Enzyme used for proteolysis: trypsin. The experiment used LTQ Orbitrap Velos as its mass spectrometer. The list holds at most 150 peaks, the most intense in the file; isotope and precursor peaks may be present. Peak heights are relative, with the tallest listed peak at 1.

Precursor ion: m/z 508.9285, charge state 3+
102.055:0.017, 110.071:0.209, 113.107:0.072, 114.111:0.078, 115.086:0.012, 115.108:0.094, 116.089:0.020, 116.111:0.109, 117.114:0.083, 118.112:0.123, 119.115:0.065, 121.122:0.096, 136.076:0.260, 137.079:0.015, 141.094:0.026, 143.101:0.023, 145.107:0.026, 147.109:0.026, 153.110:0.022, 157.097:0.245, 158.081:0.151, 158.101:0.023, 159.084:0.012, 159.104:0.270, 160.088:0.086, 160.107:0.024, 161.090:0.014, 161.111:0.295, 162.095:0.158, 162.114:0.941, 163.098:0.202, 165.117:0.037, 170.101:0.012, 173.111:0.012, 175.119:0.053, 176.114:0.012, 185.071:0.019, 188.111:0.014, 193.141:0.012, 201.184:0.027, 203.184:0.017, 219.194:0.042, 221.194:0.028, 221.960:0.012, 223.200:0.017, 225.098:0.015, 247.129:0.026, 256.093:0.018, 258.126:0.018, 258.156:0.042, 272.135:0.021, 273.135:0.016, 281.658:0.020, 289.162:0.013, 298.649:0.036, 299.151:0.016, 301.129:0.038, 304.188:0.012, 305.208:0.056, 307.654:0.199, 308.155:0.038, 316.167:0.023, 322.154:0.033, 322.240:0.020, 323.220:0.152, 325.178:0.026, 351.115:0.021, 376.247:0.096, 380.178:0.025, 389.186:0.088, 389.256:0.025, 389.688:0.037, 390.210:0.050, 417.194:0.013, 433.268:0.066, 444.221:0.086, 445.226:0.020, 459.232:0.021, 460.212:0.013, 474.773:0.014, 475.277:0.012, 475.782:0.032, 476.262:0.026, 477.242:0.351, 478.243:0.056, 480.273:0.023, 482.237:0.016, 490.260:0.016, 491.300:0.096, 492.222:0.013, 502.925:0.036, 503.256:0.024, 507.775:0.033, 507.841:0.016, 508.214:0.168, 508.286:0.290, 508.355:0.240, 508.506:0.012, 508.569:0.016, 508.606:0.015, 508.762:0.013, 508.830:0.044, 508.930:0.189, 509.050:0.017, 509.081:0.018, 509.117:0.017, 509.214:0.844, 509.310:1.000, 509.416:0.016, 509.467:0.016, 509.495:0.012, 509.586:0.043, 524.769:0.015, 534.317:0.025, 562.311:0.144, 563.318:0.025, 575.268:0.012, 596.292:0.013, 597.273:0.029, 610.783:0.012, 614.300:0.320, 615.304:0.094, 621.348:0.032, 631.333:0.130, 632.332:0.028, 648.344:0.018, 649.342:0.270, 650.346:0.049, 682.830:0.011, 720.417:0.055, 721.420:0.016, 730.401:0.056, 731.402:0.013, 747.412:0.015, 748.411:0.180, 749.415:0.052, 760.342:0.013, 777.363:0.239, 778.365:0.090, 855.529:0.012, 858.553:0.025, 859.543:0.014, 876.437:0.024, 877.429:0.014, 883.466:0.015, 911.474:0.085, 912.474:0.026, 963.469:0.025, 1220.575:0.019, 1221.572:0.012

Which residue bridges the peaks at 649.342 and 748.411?
It works out to 99.069, which fits valine (V) (residue mass 99.068).

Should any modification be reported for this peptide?
Yes - an iTRAQ 8-plex tag on the N-terminus.

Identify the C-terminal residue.
That is arginine (R).

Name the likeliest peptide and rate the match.
[iTRAQ8plex]-AGESVYHSTNR (secure, 99%)

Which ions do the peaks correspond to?
  102.055 imm. E
  110.071 imm. H
  113.107 tag reporter
  114.111 tag reporter
  115.108 tag reporter
  116.111 tag reporter
  117.114 tag reporter
  118.112 tag reporter
  119.115 tag reporter
  121.122 tag reporter
  136.076 imm. Y
  137.079 imm. Y iso1
  175.119 y_1
  225.098 int. HS
  272.135 y_2-NH3
  273.135 int. YH-CO
  289.162 y_2
  298.649 y_5-H2O(2+)
  299.151 y_5-H2O(2+) iso1
  301.129 int. YH
  307.654 y_5(2+)
  308.155 y_5(2+) iso1
  376.247 b_1
  380.178 y_6-H2O(2+)
  389.186 y_6(2+)
  389.688 y_6(2+) iso1
  390.210 y_3
  433.268 b_2
  459.232 y_4-H2O
  460.212 y_4-NH3
  477.242 y_4
  478.243 y_4 iso1
  482.237 y_8(2+)
  502.925 precursor-H2O(3+)
  503.256 precursor-H2O(3+) iso1
  508.930 precursor(3+)
  524.769 b_7(2+)
  534.317 a_3
  562.311 b_3
  563.318 b_3 iso1
  575.268 y_10(2+)
  596.292 y_5-H2O
  597.273 y_5-NH3
  614.300 y_5
  615.304 y_5 iso1
  621.348 a_4
  631.333 b_4-H2O
  632.332 b_4-H2O iso1
  649.342 b_4
  650.346 b_4 iso1
  720.417 a_5
  721.420 a_5 iso1
  730.401 b_5-H2O
  731.402 b_5-H2O iso1
  748.411 b_5
  749.415 b_5 iso1
  760.342 y_6-NH3
  777.363 y_6
  778.365 y_6 iso1
  876.437 y_7
  911.474 b_6
  912.474 b_6 iso1
  963.469 y_8